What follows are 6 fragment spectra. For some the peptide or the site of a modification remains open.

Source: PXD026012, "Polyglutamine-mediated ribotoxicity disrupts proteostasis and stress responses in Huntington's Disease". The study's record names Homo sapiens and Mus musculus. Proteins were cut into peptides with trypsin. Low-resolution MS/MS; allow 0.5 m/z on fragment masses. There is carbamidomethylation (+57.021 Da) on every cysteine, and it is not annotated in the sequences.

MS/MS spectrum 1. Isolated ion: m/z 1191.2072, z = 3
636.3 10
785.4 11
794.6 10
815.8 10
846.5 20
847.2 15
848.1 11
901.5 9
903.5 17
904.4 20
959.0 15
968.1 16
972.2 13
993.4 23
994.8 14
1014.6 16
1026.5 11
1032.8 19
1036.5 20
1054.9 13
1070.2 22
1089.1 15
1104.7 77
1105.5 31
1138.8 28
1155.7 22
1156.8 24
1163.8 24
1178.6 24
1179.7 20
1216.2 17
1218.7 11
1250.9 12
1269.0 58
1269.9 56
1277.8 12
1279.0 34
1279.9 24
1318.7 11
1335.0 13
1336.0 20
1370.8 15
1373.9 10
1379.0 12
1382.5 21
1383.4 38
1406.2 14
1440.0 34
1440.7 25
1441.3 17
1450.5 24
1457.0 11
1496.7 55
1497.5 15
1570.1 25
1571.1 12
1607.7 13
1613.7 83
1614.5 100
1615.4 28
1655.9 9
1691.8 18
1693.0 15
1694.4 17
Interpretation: WCSFLDNLTEELEENPESTVYDDYKFVTK - high, 99%
Modified residues: only the fixed ones
Matched intensity: 35%
Cleavages seen: 13 of 28
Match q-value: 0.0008
Peak assignments: 1613.7 [y(27)++ or b(26)++], 1269.0 [y(21)++], 1496.7 [y(25)++], 1440.0 [y(24)++], 1279.0 [b(21)++], 1570.1 [y(26)++], 1178.6 [y(9)], 1382.5 [y(23)++], 846.5 [y(14)++], 1179.7 [y(9) isotope], 1036.5 [b(8)], 1032.8 [y(17)++], 1691.8 [y(14)], 903.5 [y(15)++], 968.1 [y(16)++], 1089.1 [y(18)++], 1693.0 [y(14) isotope], 785.4 [y(6)]

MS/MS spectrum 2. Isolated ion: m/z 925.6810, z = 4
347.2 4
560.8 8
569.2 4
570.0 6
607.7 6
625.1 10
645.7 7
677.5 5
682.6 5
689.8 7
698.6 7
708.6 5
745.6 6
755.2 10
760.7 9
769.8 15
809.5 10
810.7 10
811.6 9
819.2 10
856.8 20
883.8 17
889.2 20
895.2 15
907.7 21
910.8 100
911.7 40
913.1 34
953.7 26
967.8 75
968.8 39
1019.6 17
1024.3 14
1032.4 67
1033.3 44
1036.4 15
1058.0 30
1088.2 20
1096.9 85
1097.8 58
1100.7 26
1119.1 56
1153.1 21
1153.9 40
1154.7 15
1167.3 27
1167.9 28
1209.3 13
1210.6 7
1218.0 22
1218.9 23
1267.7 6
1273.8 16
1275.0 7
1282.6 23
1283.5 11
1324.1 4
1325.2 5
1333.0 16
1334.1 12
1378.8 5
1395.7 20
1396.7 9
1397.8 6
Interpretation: WCSFLDNLTEELEENPESTVYDDYKFVTKK - fairly high, 90%
Modified residues: only the fixed ones
Matched intensity: 37%
Cleavages seen: 10 of 29
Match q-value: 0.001
Peak assignments: 910.8 [y(15)++], 1096.9 [y(18)++], 967.8 [y(16)++], 1032.4 [y(17)++], 1282.6 [y(21)++], 1218.0 [y(20)++], 1153.1 [y(19)++], 1395.7 [b(11)], 1019.6 [b(8)-NH3], 1333.0 [y(22)++], 1036.4 [b(8)], 809.5 [b(6)], 1396.7 [b(11) isotope], 645.7 [y(16)+++], 607.7 [y(15)+++], 347.2 [b(2)]

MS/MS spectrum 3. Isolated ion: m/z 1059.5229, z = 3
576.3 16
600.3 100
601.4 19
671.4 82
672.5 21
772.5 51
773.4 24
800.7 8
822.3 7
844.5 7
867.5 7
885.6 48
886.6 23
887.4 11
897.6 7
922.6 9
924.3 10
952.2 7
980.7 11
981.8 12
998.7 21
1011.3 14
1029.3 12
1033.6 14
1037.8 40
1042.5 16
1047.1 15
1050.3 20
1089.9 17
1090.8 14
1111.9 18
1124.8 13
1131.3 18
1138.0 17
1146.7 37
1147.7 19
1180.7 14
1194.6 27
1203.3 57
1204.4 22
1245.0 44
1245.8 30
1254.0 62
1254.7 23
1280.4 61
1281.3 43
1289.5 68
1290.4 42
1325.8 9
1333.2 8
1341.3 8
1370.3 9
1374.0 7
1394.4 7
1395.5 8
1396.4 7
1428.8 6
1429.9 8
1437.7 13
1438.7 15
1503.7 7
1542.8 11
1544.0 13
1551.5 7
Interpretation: ESGNPEEEKVAAEMWQSYLILTAPLSQR - fairly high, 90%
Modified residues: none
Matched intensity: 55%
Cleavages seen: 10 of 27
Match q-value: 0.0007
Peak assignments: 600.3 [y(5)], 671.4 [y(6)], 1289.5 [b(23)++], 1254.0 [b(22)++], 1280.4 [b(23)-H2O++], 1203.3 [b(21)++], 772.5 [y(7)], 885.6 [y(8)], 1146.7 [b(20)++], 773.4 [y(7) isotope], 886.6 [y(8) isotope], 998.7 [y(9)], 672.5 [y(6) isotope], 601.4 [y(5) isotope], 1111.9 [y(10)], 1089.9 [b(19)++], 1033.6 [b(18)++], 1437.7 [b(26)++], 980.7 [y(9)-H2O], 1395.5 [y(24)++], 952.2 [b(17)++], 867.5 [y(8)-H2O], 1394.4 [b(25)++], 1428.8 [b(26)-H2O++]

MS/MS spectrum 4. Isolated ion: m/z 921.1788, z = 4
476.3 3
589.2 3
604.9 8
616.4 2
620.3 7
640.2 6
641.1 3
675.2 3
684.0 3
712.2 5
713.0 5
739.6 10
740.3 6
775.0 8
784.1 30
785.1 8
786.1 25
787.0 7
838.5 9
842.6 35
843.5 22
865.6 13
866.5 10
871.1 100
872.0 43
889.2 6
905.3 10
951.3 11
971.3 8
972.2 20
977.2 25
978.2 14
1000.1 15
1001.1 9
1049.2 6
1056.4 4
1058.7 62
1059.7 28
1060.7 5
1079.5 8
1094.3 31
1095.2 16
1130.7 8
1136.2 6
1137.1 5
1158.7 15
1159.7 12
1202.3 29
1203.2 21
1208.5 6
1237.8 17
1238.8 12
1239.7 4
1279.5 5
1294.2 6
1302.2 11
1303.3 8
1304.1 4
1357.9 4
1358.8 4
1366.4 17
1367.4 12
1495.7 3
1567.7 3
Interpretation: TWSELYRAFTRCASLVATAEENLCCEELSSK - fairly high, 90%
Modified residues: only the fixed ones
Matched intensity: 19%
Cleavages seen: 5 of 30
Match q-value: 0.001
Peak assignments: 871.1 [y(15)++], 977.2 [y(17)++], 865.6 [b(14)++], 971.3 [b(16)++], 620.3 [y(10)++], 1136.2 [y(20)++], 1495.7 [b(25)++], 476.3 [a(4)]

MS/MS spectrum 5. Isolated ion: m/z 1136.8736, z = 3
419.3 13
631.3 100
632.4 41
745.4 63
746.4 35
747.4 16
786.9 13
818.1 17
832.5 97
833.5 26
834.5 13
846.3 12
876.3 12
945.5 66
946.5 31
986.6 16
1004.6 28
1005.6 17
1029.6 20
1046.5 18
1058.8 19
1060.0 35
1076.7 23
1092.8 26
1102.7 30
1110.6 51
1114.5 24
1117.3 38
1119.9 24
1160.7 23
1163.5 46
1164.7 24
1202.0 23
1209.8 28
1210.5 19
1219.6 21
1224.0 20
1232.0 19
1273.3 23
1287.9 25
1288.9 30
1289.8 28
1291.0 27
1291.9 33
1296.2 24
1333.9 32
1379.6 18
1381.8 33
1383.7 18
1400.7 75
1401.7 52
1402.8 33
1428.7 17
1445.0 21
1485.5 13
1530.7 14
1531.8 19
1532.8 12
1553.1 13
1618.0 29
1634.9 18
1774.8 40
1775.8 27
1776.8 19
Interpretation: QLLSNPEMM[Oxidation]VQIMENPFVQSMLSNPDLMR - low, 50% or QLLSNPEM[Oxidation]MVQIMENPFVQSMLSNPDLMR - low, 40%
Localization is not certain.
Peak assignments (top candidate): 631.3 [y(5)], 832.5 [y(7)], 1400.7 [b(12)], 945.5 [y(8)], 745.4 [y(6)], 1401.7 [b(12) isotope], 1163.5 [y(10)], 632.4 [y(5) isotope], 1774.8 [b(15)], 1060.0 [b(18)++], 746.4 [y(6) isotope], 946.5 [y(8) isotope], 1618.0 [b(28)++], 1775.8 [b(15) isotope], 833.5 [y(7) isotope], 1114.5 [b(19)-H2O++], 1531.8 [b(13)], 1634.9 [y(14)], 1383.7 [b(12)-NH3], 818.1 [y(14)++], 419.3 [y(3)], 1532.8 [b(13) isotope]

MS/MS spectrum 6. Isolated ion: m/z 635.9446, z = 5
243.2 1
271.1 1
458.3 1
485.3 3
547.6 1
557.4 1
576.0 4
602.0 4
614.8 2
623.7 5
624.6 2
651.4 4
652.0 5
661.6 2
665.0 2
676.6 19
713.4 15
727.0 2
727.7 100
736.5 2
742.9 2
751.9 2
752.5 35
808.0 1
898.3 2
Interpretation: unknown